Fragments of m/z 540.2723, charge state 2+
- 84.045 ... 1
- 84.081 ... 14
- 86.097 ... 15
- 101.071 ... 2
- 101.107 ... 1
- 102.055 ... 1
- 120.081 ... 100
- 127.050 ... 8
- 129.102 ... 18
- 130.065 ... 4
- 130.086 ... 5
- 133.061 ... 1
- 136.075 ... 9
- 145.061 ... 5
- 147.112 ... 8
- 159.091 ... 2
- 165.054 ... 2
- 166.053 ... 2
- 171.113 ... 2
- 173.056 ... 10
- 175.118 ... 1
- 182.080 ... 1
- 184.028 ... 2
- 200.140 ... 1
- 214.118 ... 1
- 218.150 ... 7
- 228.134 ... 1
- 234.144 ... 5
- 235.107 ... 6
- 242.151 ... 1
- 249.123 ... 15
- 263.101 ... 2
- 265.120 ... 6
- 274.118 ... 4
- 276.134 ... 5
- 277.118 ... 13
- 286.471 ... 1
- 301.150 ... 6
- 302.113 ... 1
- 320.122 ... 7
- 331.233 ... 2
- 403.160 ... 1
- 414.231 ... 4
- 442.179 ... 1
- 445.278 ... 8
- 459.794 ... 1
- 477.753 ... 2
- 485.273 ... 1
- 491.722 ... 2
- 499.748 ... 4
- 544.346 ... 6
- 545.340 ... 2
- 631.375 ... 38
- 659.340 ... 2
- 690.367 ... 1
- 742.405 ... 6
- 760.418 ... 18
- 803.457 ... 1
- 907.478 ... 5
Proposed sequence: GDFESVNLAK
Match confidence: almost certain, 99%
Next best: n/a
PTMs: none
Formula: C47H74N12O17
Calculated monoisotopic mass: 1078.5295 Da
Matched intensity: 80%
Cleavages seen: 8 of 9
Taxon: Saccharomyces cerevisiae
Observed mass: 1078.530 Da
Peptide ends: one end was not made by the enzyme
Assignments: [(120.081, "imm F"), (631.375, "y6"), (760.418, "y7"), (129.102, "y1-H2O"), (86.097, "imm L/I"), (249.123, "internal FE-CO"), (84.081, "imm K-NH3"), (277.118, "internal FE"), (173.056, "b2"), (147.112, "y1"), (445.278, "y4"), (218.150, "y2"), (320.122, "b3"), (235.107, "internal DF-CO"), (544.346, "y5"), (301.150, "internal SVN"), (742.405, "y7-H2O"), (130.086, "y1-NH3"), (145.061, "a2"), (907.478, "y8"), (414.231, "internal SVNL"), (331.233, "y3"), (263.101, "internal DF"), (102.055, "imm E"), (228.134, "internal NL"), (214.118, "internal VN"), (101.107, "imm K"), (84.045, "imm E-H2O"), (200.140, "y2-H2O"), (302.113, "b3-H2O")]

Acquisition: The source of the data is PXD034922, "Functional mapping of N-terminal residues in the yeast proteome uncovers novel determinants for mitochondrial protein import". Sample source (organism): Saccharomyces cerevisiae. Experimental condition: strain: BY4741; material: cells; genotype: ARD1-protein A tagged; treatment: bait Ard1p (NatA); extract: IgG affinity purification of translating ribosomes (sel-TRAP). Peptides were produced with trypsin as the protease. Spectra from Q Exactive, fragmentation method HCD.